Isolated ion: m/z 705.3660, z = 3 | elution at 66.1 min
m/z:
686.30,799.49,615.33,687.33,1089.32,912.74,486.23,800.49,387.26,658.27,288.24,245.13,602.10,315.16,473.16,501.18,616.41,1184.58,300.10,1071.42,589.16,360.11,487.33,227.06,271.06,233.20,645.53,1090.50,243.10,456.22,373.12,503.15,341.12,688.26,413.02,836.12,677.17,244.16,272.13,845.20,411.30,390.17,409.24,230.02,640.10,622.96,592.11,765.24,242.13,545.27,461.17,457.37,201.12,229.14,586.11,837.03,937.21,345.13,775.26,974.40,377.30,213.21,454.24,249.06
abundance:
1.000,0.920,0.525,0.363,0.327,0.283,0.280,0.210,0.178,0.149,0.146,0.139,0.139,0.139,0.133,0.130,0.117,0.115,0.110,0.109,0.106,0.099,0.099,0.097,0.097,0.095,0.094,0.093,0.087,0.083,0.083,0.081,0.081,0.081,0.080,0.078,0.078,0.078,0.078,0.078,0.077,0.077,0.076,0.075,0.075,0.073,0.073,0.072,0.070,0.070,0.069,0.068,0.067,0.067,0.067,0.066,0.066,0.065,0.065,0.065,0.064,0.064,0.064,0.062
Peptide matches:
1) QDAWTQDEDLLLAEVVLR, 0.99
Modifications: none
Cleavages seen: 12 of 17
From protein: Sporulation-specific transcriptional regulator GerR (gerR, O34549)
Precursor neutral mass: 2113.076 Da
Order not shown by the fragments: Q1-A3, T5-D7, L17-R18
Fragment matches: 288.24 (y2); 387.26 (y3); 486.23 (y4); 615.33 (y5); 686.30 (y6); 799.49 (y7); 912.74 (y8); 315.16 (b3); 501.18 (b4); 845.20 (b7); 974.40 (b8); 1089.32 (b9); 545.27 (b9 2+); 658.27 (b11 2+); 271.06 (y2-NH3); 227.06 (b2-NH3); 1071.42 (b9-H2O); 473.16 (a4); 602.10 (b5 or b10 2+); 487.33 (y4 iso1); 616.41 (y5 iso1); 687.33 (y6 iso1); 800.49 (y7 iso1); 1090.50 (b9 iso1)

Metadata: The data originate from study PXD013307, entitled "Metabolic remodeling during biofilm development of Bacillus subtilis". Biological source: Bacillus subtilis subsp. subtilis NCIB 3610 = ATCC 6051 = DSM 10. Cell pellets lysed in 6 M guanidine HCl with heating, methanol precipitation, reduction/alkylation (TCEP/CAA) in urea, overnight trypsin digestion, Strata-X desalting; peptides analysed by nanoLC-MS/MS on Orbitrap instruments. Experimental condition: strain: NCIB 3610; material: pellicle biofilm cells; time: 32 h. Proteolytic enzyme: trypsin. Fragment ions were generated by HCD. The fragment scans are low resolution (about ±0.5 m/z).